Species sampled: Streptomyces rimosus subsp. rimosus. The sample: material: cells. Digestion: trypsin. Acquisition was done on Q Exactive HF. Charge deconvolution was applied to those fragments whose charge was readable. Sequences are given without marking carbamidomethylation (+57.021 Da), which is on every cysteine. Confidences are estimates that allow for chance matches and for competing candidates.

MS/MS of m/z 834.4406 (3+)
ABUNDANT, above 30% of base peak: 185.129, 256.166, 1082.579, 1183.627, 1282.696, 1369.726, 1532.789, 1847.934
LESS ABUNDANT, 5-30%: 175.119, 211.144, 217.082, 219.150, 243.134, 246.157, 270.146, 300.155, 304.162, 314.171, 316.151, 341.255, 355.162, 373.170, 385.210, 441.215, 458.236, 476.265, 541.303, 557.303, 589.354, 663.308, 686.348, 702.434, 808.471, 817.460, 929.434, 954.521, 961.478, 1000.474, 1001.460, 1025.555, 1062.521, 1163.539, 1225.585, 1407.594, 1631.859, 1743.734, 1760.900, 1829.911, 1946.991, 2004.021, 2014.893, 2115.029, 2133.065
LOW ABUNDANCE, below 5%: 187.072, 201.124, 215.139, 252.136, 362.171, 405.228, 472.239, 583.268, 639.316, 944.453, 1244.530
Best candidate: IAALEGVSEVYSVTGAHDLIAMVR - 0.99
Chemical formula: C110H181N29O35S; Theoretical neutral mass: 2500.2996 Da; Precursor error: +0.2 ppm; Matched intensity: 75%; From protein: DNA-binding transcriptional regulator AsnC (SRIMR7_30305, A0ABY3Z8G8); Location: 22-45; Precursor neutral mass: 2500.300 Da
Annotated peaks:
175.119 y1
185.129 b2
187.072 internal EG
201.124 internal VT
215.139 internal LE-CO
217.082 internal SE
243.134 internal LE
256.166 b3
300.155 internal LEG
314.171 internal ALE
316.151 internal VSE
373.170 internal EGVS
385.210 internal AALE
405.228 y3
476.265 y4
589.354 y5
702.434 y6
817.460 y7
954.521 y8
1025.555 y9
1082.579 y10
1183.627 y11
1282.696 y12
1369.726 y13
1532.789 y14
1631.859 y15
1760.900 y16
1829.911 y17-H2O
1847.934 y17
1946.991 y18
2004.021 y19
2133.065 y20